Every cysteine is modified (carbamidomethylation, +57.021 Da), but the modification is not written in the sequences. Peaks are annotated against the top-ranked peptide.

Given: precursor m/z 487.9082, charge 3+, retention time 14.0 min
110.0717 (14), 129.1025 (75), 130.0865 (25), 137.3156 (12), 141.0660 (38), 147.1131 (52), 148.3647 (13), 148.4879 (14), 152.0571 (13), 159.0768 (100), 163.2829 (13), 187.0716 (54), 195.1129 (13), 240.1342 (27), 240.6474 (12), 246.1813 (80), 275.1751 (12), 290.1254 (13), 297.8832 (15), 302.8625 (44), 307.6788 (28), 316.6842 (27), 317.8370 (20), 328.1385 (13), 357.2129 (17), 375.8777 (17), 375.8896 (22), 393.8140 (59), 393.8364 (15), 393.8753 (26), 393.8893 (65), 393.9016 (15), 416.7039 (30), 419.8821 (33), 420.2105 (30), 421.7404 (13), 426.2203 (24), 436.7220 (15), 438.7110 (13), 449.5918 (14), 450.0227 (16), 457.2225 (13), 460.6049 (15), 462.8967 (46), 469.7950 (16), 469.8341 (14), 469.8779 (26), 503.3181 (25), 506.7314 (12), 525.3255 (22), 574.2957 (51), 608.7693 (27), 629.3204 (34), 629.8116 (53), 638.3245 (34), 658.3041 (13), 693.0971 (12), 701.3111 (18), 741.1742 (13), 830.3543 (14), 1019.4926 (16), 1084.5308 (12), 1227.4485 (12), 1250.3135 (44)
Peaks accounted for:
147.1131	y1
246.1813	y2
503.3181	y4
316.6842	y5^2
1019.4926	y8
574.2957	y9^2
638.3245	y10^2
187.0716	b2
701.3111	b6
830.3543	b7
608.7693	b10^2
658.3041	b11^2
129.1025	y1-H2O
130.0865	y1-NH3
357.2129	y3-H2O
307.6788	y5-H2O^2
436.7220	y7-H2O^2
629.3204	y10-H2O^2
629.8116	y10-NH3^2
159.0768	a2
Matches: {"GEQKEEEEKEVK": "99%"}
Modifications: none
Calculated mass: 1460.6995 Da
Explained intensity: 45%
Backbone bonds with an ion: 8 of 11
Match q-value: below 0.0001
From protein: Neurofilament medium polypeptide (NEFM, P07197)
Location: 699-710
Precursor neutral mass: 1460.703 Da
Order not fixed by the main ion series: G1-E2, K9-E10

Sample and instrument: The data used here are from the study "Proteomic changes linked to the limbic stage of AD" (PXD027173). Sample: Homo sapiens. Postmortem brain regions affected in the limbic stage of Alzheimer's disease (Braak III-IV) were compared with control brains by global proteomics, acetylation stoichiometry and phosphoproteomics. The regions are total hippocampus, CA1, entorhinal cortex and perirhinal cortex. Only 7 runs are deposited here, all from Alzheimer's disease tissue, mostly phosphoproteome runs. Sample conditions: material: brain tissue, entorhinal cortex; clinical group: Alzheimer's disease (Braak stage III-IV); extract: Fe(III)-IMAC phosphopeptide enrichment. The proteins were cleaved with trypsin. Which instrument and fragmentation? Q Exactive HF and HCD.